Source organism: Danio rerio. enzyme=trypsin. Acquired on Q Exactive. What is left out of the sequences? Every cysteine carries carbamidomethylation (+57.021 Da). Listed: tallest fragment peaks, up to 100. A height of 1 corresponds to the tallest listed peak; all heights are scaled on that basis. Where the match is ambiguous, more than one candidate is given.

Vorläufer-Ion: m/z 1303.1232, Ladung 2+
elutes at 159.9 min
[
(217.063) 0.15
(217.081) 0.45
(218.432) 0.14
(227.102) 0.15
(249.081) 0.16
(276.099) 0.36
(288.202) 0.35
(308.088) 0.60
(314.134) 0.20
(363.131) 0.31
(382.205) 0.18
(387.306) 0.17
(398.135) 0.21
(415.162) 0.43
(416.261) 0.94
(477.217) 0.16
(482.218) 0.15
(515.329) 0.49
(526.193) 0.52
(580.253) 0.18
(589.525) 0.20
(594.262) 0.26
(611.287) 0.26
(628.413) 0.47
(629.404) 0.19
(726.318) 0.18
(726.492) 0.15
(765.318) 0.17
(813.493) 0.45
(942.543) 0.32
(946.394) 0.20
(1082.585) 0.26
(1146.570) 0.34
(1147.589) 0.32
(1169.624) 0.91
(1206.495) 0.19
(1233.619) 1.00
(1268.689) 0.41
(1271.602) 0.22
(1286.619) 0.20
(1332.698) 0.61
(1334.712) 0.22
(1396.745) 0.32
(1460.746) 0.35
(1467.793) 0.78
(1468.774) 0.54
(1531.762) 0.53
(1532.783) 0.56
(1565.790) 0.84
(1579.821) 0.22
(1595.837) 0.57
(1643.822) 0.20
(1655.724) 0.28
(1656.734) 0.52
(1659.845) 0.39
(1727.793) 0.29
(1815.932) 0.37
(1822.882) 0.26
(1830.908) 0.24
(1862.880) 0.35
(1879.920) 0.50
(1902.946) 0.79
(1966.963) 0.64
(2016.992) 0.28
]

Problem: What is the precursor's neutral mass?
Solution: A neutral mass of 2604.232 Da follows from (m/z − 1.00728) × 2.

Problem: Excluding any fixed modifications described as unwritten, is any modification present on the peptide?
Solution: Yes, list oxidation on M3 and oxidation on M15.

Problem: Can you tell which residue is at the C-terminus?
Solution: R = arginine.

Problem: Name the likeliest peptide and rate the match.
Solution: YSM(+15.99)QLSGYQAQVSGM(+15.99)EGQLVQLR - firm

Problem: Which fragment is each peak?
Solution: 1233.62 y11 | 416.26 y3 | 1169.62 y11-CH4SO | 1467.79 y14-CH4SO | 1966.96 y18 | 1332.70 y12 | 1595.84 y15-CH4SO | 526.19 b4 | 1879.92 y17 | 515.33 y4 | 628.41 y5 | 813.49 y7 | 1268.69 y12-CH4SO | 1659.85 y15 | 1815.93 y17-CH4SO | 1460.75 y13 | 1862.88 y17-NH3 | 288.20 y2 | 1396.75 y13-CH4SO | 942.54 y8 | 363.13 int. SM(+15.99)Q | 1082.59 y10-CH4SO | 1822.88 y16 | 398.14 b3 | 946.39 b8 | 726.32 b6 | 765.32 b7-H2O

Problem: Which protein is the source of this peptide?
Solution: Si:dkeyp-113d7.4 protein (krt1-19e, Q1JQ08), residues 382 to 404.

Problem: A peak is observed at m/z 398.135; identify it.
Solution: Assignment for m/z 398.135: b3, i.e. the first 3 residues (YSM), charge 1+.

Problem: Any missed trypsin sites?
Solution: No missed sites.